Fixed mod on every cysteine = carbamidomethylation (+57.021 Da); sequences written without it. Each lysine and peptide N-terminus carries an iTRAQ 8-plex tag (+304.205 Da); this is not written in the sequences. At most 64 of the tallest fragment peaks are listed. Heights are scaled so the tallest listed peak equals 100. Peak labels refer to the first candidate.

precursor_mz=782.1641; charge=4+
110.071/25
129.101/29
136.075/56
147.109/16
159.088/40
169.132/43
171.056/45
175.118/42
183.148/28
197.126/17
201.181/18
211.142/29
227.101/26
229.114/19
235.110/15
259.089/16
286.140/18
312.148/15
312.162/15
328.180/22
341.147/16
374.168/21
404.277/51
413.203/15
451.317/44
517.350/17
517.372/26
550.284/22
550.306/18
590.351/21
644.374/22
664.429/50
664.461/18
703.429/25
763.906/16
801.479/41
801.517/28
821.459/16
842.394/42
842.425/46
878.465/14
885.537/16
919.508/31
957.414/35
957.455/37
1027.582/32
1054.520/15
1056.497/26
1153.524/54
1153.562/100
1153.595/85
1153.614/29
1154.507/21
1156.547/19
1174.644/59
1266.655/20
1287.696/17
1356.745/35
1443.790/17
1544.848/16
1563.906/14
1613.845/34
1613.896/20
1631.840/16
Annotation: imm(H) at 110.071; imm(Y) at 136.075; y1+ at 175.118; internal TSP at 286.140; internal PEF at 374.168; b1+ at 404.277; b2+ at 517.372; y4+ at 550.306; b8++ at 644.374; b3+ at 664.429; b4+ at 801.479; y6+ at 842.394; y7+ at 957.414; b6+ at 1027.582; y8+ at 1056.497; y9+ at 1153.562; b7+ at 1174.644; y10+ at 1266.655; b9-H2O+ at 1356.745; b10-H2O+ at 1443.790; b11-H2O+ at 1544.848; b12-H2O+ at 1631.840
Proposed peptides:
* VIFHPEFLSSTSPLLPVDYEEFVR (firm)
Chemical formula: C141[13C]7H221N32[15N]O41
Precursor mass error: -5.0 ppm
Matched intensity: 42%
Cleavages seen: 14 of 23
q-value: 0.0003
Protein: Glycogen [starch] synthase (GYS1, A0ABI7YGE8)
Residues: 475-498
Residues whose order the peaks leave open: P5-E6, S9-L14, Y19-E20, E21-V23

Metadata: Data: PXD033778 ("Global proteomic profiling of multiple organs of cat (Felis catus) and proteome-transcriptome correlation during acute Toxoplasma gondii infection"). The material is from Felis catus. Recorded for this sample: time: 7 days post-infection. Digestion was done with trypsin. Instrument = TripleTOF 5600.